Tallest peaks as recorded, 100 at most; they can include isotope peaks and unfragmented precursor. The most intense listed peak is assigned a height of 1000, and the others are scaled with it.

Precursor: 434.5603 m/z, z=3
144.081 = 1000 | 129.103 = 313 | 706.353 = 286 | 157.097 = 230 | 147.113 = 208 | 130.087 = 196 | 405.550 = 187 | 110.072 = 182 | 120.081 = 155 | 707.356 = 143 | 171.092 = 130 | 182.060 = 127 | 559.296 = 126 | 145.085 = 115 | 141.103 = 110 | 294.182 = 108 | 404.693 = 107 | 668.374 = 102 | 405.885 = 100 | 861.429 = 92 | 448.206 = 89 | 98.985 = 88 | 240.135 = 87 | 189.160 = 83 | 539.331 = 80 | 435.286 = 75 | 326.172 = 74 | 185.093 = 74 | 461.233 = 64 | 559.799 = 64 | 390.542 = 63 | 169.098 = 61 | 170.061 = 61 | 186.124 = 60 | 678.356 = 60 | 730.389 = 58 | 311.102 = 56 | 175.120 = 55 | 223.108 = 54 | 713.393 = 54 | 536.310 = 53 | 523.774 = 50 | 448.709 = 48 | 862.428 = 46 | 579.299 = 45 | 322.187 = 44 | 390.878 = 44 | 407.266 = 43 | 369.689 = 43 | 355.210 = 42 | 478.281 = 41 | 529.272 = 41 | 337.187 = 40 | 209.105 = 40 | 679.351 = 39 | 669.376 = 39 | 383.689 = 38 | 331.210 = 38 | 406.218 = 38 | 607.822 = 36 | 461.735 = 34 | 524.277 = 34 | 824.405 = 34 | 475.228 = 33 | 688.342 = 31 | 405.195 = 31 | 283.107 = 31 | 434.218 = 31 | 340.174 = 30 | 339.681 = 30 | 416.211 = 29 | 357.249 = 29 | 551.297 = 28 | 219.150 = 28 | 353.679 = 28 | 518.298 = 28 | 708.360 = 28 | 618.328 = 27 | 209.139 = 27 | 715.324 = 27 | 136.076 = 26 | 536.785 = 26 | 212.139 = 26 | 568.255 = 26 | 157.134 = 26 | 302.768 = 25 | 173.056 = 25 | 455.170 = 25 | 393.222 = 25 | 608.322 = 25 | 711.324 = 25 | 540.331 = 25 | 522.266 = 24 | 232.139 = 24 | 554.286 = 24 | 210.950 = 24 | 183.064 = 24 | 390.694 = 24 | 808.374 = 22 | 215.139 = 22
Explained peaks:
y1 +K: 147.113
y2 +F: 294.182
y3 +L: 407.266
y4 +E: 536.310
y5++ +H: 337.187
y6 +G: 730.389
y7 +M: 861.429
y8++ +K(cam): 523.774
y9++ +A: 559.296
y10++ +P: 607.822
y10+++: 405.550
b2 +SP: 185.093
b7++: 383.689
b8++ +E: 448.206
y1-H2O: 129.103
y1-NH3: 130.087
y4-H2O: 518.298
a2: 157.097
internal MGHE: 455.170
Imm-H: 110.072
Imm-F: 120.081
y10+++ 13C: 405.885
y10+++ 13C2: 406.218
b8++ 13C: 448.709
y8++ 13C: 524.277
y9++ 13C: 559.799
y10++ 13C: 608.322
y7 13C: 862.428
Matches:
1. SPAK(cam)MGHELFK - 0.90
Modifications: carbamidomethylation on K4
Theoretical neutral mass: 1300.6598 Da
Mass error: -0.6 ppm
Intensity explained: 37%
Protein match: Succinate--CoA ligase [ADP/GDP-forming] subunit alpha, mitochondrial (Scsalpha1, Q94522)
Location: 310-320
Species: Drosophila melanogaster
Precursor neutral mass: 1300.659 Da
Residues the ladder does not order: none

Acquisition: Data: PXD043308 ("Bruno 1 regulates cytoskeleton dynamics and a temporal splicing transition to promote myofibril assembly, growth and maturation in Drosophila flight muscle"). The biological source of the sample is Drosophila melanogaster. Sample details: material: flight muscle. Digestion was done with trypsin. The spectra come from Q Exactive HF, and fragmentation was by HCD.